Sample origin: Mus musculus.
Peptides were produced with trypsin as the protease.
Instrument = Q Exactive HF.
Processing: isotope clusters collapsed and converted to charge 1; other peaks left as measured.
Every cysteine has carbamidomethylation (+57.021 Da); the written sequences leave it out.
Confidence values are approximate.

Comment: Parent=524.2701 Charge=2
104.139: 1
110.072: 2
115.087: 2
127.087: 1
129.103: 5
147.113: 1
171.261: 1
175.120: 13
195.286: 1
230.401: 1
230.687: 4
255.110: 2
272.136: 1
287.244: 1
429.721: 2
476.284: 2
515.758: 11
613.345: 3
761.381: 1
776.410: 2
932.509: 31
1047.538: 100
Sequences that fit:
#1 DRYHTSLR, probability 99%
Molecular formula: C44H70N16O14; Precursor mass error: -0.1 ppm; Cleavages seen: 5 of 7; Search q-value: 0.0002; Order not fixed by the main ion series: T5-L7
Labelled peaks: 175.120 is y1, 476.284 is y4, 613.345 is y5, 776.410 is y6, 932.509 is y7, 272.136 is b2, 255.110 is b2-17, 515.758 is precursor-17^2, 1047.538 is precursor, 110.072 is immonium H